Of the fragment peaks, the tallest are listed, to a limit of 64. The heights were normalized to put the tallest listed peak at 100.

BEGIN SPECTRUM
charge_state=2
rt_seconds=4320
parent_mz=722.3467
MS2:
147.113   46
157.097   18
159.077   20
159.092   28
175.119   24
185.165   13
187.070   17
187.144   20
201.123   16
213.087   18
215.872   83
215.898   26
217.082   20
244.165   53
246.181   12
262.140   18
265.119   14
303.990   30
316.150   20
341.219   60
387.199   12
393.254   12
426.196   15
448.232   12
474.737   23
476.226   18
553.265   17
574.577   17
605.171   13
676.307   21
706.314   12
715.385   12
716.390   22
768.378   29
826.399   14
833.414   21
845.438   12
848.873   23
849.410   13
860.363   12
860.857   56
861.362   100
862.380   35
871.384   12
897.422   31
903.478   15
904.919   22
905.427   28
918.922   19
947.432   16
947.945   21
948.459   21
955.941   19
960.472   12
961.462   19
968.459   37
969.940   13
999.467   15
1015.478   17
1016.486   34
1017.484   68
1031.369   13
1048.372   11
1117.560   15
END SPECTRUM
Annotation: y1 +R (175.119) | y5 (768.378) | y6 +E (897.422) | y7 +A (968.459) | y8(2+) +H (553.265) | b4 (476.226) | b6 +AE (676.307) | a4 (448.232) | immonium W (159.092)
Top hit: [Gln->pyro-Glu]-QQVHAEPFYWR
P(correct): 90%
Mods: cyclisation to pyroglutamate on the N-terminus
Chemical formula: C69H90N18O17
Calculated mass: 1442.6731 Da
Precursor error: +4.0 ppm
Explained intensity: 14%
Backbone bonds with an ion: 5 of 10
From protein: Basement membrane-specific heparan sulfate proteoglycan core protein (LAMA1, F1MEG3)
Order taken from the database: Q1-V3, P7-W10

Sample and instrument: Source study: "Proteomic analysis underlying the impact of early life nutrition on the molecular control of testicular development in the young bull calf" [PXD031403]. This one is from Bos taurus. Recorded for this sample: material: testes parenchyma. Digestion of the proteins employed trypsin. For these measurements the instrument was Q Exactive and fragmentation was done by HCD.